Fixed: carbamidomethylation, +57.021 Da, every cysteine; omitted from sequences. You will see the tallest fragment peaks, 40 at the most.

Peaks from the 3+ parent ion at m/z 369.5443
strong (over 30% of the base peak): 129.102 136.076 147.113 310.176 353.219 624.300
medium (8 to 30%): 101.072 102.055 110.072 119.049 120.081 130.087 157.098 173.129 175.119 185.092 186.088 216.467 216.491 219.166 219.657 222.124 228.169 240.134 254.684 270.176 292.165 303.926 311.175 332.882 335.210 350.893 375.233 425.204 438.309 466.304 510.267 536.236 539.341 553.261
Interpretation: QKLIAQDYK
Match confidence: 99%
Also possible: n/a
Calculated mass: 1105.6132 Da; Explained intensity: 58%; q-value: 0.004; Protein match: Golgi apparatus protein 1 (Glg1, Q61543); Location: 355-363; Observed mass: 1105.611 Da; Order not shown by the fragments: Q1-I4
Peak identities: {"101.072": "a1", "129.102": "y1-H2O", "130.087": "y1-NH3", "136.076": "imm. Y", "147.113": "y1", "240.134": "b2-NH3", "292.165": "y2-H2O", "310.176": "y2", "353.219": "b3-NH3", "425.204": "y3", "466.304": "b4-NH3", "536.236": "y4-NH3", "553.261": "y4", "624.300": "y5"}

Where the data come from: The sample originates from Mus musculus. The sample: genotype: wild type; health: healthy. The peptides come from proteins digested with trypsin. The spectra come from Q Exactive HF-X, and fragmentation was by HCD.